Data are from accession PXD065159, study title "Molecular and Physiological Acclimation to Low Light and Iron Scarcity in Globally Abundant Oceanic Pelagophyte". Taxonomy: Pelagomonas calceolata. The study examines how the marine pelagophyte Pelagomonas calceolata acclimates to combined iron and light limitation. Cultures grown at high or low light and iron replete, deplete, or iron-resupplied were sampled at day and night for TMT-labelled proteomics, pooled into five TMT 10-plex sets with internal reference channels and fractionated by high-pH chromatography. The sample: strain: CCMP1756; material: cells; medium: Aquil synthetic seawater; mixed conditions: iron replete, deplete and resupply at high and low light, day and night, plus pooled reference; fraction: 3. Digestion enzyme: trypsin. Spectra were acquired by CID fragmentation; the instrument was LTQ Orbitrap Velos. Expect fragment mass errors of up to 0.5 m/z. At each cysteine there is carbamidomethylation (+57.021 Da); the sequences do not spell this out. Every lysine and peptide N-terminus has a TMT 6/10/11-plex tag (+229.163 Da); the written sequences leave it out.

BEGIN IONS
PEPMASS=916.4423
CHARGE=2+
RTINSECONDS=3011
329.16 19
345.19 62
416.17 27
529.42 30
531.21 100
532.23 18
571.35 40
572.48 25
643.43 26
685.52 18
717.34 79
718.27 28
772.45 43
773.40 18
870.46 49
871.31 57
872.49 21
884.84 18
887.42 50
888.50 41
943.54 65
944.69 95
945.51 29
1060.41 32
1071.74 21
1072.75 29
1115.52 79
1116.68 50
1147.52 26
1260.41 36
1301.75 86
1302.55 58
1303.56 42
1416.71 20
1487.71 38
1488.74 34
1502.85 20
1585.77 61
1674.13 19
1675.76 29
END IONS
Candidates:
* WLNENNDADADAVR [secure]
Mods: only the fixed ones
Chemical formula: C74[13C]4H119N22[15N]O28
Precursor mass error: +0.1 ppm
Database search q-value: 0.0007
Residues the ladder does not order: N5-D7, A8-D9, A10-D11, A12-R14
Fragment ions: 531.21 (y5), 1115.52 (b7), 717.34 (y7), 345.19 (y3), 1116.68 (b7 13C), 772.45 (b4), 1303.56 (y12), 1487.71 (b11), 1488.74 (b11 13C), 1060.41 (y10), 529.42 (b2), 718.27 (y7 13C), 416.17 (b1), 643.43 (b3), 1416.71 (y13), 532.23 (y5 13C), 773.40 (b4 13C)